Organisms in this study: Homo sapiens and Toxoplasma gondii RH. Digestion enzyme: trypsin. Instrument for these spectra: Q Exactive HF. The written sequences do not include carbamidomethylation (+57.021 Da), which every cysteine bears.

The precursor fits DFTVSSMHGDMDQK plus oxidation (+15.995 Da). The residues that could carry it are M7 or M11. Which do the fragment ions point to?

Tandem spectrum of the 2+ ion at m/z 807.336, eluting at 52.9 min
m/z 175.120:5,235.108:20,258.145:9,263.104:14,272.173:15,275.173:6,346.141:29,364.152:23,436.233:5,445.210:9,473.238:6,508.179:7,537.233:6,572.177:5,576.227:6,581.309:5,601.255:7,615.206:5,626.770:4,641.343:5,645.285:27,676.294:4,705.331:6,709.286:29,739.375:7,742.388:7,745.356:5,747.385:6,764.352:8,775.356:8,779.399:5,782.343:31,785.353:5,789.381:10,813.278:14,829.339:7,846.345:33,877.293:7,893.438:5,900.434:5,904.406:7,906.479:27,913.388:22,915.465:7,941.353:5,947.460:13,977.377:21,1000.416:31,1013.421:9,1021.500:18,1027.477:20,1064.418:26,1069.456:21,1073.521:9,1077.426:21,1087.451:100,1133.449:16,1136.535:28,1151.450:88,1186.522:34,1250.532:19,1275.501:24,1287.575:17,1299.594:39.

When tested against y6 at 709.286, y7 at 846.345 and b10 at 1077.426, the placement at M11 holds and the placement at M7 does not. DFTVSSMHGDM[Oxidation]DQK, with M11 as the site.

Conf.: 99%
Labelled peaks:
a2: 235.108
y2-NH3: 258.145
b2: 263.104
y2: 275.173
b3-H2O: 346.141
b3: 364.152
b4-H2O: 445.210
y4-CH4SO: 473.238
y4: 537.233
y10 2+: 576.227
y6-CH4SO: 645.285
y12 2+: 676.294
y6: 709.286
y7-CH4SO: 782.343
y7: 846.345
y8-CH4SO: 913.388
y8: 977.377
y9-CH4SO: 1000.416
y9: 1064.418
b10: 1077.426
y10-CH4SO: 1087.451
y10-H2O: 1133.449
y10: 1151.450
y11-CH4SO: 1186.522
y11: 1250.532
b12-CH4SO: 1275.501
y12-CH4SO: 1287.575